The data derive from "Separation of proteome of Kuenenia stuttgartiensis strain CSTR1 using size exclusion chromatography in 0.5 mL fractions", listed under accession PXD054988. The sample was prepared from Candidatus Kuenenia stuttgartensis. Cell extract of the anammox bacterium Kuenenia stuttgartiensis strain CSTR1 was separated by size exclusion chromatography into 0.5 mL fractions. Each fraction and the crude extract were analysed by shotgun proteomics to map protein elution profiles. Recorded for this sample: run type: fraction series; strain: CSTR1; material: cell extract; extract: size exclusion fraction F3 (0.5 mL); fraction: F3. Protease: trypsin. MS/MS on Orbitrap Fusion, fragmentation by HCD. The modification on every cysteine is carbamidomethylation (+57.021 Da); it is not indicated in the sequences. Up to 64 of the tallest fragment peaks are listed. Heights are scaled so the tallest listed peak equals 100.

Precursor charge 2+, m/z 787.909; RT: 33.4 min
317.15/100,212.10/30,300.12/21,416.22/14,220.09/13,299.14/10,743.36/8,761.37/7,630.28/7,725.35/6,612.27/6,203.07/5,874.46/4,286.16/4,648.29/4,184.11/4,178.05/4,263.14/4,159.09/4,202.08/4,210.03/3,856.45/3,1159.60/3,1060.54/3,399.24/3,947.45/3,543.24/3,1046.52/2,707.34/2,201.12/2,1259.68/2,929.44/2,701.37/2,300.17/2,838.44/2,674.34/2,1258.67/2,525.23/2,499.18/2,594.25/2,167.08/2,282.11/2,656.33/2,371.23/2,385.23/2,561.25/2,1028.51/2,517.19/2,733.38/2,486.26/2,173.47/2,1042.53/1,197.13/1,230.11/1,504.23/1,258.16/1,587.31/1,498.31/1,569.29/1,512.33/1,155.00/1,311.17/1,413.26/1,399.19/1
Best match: ISSTDGSLIWVVPNS
Reliability: very high
Modified residues: none
Monoisotopic mass: 1573.7988 Da
Backbone bonds with an ion: 10 of 14
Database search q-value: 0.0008
Protein: S-layer protein (KsCSTR_09970, A0A6G7GLF5)
Protein positions: 590-604
Taxon: Kuenenia stuttgartiensis
Observed mass: 1573.803 Da
Termini: one end was not made by the enzyme
Stretches of unproven order: I1-S2, S3-D5, N14-S15
Identified fragments:
y3: 317.15
PN internal: 212.10
y3-NH3: 300.12
y4: 416.22
y2: 220.09
y3-H2O: 299.14
b8-H2O: 743.36
b8: 761.37
b7-H2O: 630.28
y2-NH3: 203.07
b9: 874.46
WV internal: 286.16
b7: 648.29
PN-CO internal: 184.11
imm. W: 159.09
y2-H2O: 202.08
b9-H2O: 856.45
b11: 1159.60
b10: 1060.54
IWV internal: 399.24
b6-H2O: 543.24
b2: 201.12
b12 isotope: 1259.68
y6: 701.37
IW internal: 300.17
b12: 1258.67
GSLI internal: 371.23
WVV internal: 385.23
b6: 561.25
a8: 733.38
b10-H2O: 1042.53
VP internal: 197.13
b5: 504.23
WV-CO internal: 258.16
IWVV internal: 498.31
LIWV internal: 512.33
VPN internal: 311.17
LIW internal: 413.26
y4-NH3: 399.19